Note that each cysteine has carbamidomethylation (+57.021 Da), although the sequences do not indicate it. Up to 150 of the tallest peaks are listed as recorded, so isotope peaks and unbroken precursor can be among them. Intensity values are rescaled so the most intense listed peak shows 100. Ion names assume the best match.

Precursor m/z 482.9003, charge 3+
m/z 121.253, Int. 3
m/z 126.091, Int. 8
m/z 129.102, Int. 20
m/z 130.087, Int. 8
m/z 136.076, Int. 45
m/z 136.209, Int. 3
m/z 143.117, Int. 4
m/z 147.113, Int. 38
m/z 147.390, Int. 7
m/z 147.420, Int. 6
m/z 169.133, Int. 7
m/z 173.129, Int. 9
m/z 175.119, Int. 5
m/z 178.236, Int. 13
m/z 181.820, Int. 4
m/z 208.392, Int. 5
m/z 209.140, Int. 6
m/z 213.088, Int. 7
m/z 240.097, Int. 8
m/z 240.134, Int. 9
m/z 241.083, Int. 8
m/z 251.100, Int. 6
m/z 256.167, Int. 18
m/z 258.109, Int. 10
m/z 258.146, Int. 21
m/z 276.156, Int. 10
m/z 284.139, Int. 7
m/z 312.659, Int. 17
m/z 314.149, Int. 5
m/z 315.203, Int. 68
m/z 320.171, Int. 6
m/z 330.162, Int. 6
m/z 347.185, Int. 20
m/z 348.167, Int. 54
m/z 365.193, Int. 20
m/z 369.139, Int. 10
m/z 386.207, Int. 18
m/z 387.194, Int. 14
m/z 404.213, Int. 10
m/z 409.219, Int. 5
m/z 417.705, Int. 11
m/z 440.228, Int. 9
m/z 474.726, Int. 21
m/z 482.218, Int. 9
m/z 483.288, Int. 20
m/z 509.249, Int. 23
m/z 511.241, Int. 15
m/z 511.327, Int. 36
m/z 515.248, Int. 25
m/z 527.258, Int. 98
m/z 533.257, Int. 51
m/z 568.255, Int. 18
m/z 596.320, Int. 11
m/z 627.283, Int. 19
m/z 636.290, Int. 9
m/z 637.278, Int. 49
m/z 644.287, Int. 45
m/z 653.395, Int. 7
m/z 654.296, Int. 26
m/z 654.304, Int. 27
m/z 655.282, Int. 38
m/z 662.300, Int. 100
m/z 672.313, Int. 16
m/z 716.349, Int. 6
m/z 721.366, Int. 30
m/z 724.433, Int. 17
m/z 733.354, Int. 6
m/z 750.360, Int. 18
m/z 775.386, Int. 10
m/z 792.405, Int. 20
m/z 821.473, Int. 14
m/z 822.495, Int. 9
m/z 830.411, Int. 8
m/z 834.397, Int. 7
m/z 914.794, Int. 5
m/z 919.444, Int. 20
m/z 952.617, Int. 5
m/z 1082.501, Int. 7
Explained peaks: 147.113 [y1], 276.156 [y2], 404.213 [y3], 533.257 [y4], 662.300 [y5], 775.386 [y6], 919.444 [y8], 1082.501 [y9], 365.193 [b3], 672.313 [b6], 129.102 [y1-H2O], 130.087 [y1-NH3], 258.146 [y2-H2O], 386.207 [y3-H2O], 515.248 [y4-H2O], 644.287 [y5-H2O], 347.185 [b3-H2O], 348.167 [b3-NH3], 568.255 [b5-NH3], 284.139 [b5-H2O^2+], 654.296 [b6-H2O], 655.282 [b6-NH3], 240.097 [internal EQ-H2O], 258.109 [internal EQ], 136.076 [imm Y]
Ranked matches:
#1 QVHYGSLEEQEK, confident
PTMs: none; Share of listed intensity explained: 46%; Bond coverage: 8 of 11; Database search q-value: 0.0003; Order not shown by the fragments: Q1-H3, G5-S6

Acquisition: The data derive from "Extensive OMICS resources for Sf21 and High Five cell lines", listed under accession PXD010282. Species in the dataset: Spodoptera frugiperda and Trichoplusia ni. The sample: strain: High Five; material: cells; extract: tryptic peptides, high pH reversed-phase prefractionated; method: MaxQuant Andromeda peak list, HCD FTMS. Enzyme: trypsin. Fragment peaks have been charge-reduced to 1+ wherever their charge could be determined.